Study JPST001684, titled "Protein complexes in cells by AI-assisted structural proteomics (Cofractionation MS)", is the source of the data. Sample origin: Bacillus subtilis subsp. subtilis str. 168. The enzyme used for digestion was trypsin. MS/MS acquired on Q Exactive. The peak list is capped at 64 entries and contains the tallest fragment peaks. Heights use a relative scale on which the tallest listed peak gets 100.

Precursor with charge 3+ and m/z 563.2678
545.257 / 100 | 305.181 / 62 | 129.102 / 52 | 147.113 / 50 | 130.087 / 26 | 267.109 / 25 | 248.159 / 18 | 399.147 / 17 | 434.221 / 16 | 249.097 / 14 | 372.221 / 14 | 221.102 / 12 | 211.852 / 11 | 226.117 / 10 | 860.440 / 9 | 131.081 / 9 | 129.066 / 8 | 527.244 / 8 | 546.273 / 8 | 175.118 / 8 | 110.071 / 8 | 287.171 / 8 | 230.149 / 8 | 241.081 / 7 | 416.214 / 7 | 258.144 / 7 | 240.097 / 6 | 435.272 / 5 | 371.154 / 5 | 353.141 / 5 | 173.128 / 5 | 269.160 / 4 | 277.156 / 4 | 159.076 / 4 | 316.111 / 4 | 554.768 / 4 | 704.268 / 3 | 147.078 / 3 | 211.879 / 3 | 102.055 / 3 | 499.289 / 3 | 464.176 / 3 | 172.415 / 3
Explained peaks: y1 (147.113); y2 (248.159); b4 (372.221); y1-H2O (129.102); y1-NH3 (130.087); y2-H2O (230.149); imm E (102.055)
First choice: KVGSYYM(ox)YTTETTK
Match probability: 60%
Close rivals: something unlisted, 40%